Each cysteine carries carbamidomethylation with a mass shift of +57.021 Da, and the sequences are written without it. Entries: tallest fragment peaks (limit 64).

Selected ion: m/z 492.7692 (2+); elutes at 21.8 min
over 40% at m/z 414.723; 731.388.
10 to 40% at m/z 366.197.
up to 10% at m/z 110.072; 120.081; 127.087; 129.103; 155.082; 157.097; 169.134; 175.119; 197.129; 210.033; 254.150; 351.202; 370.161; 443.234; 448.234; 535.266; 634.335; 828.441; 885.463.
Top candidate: VGPPVSCLR
Certainty: secure
Close rivals: none
Formula: C42H73N13O12S
Error: +1.6 ppm
Intensity explained: 96%
Backbone bonds with an ion: 7 of 8
Taxon: Homo sapiens
Neutral mass: 983.524 Da
Interpreted peaks:
127.087,internal GP-28
129.103,a2
155.082,internal GP
157.097,b2
169.134,internal PV-28
175.119,y1
197.129,internal PV
254.150,b3
351.202,b4
366.197,y6(2+)
414.723,y7(2+)
443.234,y8(2+)
448.234,y3
535.266,y4
634.335,y5
731.388,y6
828.441,y7
885.463,y8

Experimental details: The sample analysed here came from Homo sapiens. The sample: strain: U2OS; material: cells; method: Q Exactive HF; fraction: F5. The peptides come from proteins digested with trypsin. For these spectra the fragmentation method was HCD.